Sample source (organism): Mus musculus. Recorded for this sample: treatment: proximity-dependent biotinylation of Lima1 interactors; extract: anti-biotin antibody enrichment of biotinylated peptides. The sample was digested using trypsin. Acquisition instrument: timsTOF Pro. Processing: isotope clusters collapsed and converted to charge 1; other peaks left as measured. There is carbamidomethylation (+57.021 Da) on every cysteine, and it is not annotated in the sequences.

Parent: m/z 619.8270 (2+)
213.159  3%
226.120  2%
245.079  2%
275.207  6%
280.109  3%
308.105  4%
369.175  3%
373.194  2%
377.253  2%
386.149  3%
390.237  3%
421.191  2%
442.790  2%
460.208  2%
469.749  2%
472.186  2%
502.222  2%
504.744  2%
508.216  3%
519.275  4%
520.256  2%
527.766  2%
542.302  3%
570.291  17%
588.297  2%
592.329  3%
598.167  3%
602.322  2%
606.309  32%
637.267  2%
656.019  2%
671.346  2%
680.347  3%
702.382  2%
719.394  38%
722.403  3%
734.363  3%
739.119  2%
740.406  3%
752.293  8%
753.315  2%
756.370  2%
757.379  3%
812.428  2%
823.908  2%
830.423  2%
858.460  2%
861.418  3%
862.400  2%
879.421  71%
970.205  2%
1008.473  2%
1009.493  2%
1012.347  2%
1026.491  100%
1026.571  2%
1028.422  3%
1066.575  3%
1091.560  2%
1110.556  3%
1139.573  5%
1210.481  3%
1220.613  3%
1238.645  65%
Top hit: VLFCLSEDKK, probability 99%
Mods: only the fixed ones; Monoisotopic mass: 1237.6377 Da; Matched intensity: 77%; Cleavages seen: 8 of 9; Protein: Cofilin-1 (Cfl1, P18760); Position in protein: 36-45; Species: Mus musculus; Termini: one end was not made by the enzyme
Annotation: b2 = 213.159 | y2 = 275.207 | internal FC-CO = 280.109 | internal FC = 308.105 | y3 = 390.237 | internal LFC = 421.191 | y8-H2O 2+ = 504.744 | y4 = 519.275 | b4 = 520.256 | y9 2+ = 570.291 | y5-H2O = 588.297 | y5 = 606.309 | y6 = 719.394 | y7-H2O = 861.418 | y7-NH3 = 862.400 | y7 = 879.421 | y8-H2O = 1008.473 | y8 = 1026.491 | y9 = 1139.573 | precursor = 1238.645